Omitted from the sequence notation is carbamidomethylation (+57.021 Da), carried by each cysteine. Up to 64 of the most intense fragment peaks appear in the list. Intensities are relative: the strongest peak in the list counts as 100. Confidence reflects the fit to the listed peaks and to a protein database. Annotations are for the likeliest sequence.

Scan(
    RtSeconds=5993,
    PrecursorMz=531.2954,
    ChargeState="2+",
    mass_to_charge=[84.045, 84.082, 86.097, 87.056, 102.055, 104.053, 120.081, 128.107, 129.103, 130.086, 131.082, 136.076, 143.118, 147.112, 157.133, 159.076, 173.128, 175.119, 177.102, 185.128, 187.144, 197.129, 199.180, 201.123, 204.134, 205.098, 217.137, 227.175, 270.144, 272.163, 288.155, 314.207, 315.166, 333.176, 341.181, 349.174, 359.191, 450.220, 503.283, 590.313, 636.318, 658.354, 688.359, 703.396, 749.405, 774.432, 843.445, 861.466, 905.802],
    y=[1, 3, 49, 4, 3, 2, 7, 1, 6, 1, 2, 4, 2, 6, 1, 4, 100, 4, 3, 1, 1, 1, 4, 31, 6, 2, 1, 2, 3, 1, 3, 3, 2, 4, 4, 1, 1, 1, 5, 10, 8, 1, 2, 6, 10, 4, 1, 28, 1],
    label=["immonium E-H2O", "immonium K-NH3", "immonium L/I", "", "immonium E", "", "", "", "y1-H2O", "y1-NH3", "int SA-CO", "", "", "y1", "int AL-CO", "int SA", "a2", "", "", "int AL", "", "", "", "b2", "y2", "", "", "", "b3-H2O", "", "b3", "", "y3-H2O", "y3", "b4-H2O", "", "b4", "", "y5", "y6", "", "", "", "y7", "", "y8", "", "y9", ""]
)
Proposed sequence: SISALSGLEGK - 99%
Modifications: none
Backbone bonds with an ion: 8 of 10
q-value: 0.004
Measured neutral mass: 1060.576 Da
Order not fixed by the main ion series: S1-I2, G7-L8

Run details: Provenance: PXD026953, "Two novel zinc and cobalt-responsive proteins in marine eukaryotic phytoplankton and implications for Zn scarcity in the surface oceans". Cleaved with trypsin. Acquired on Q Exactive.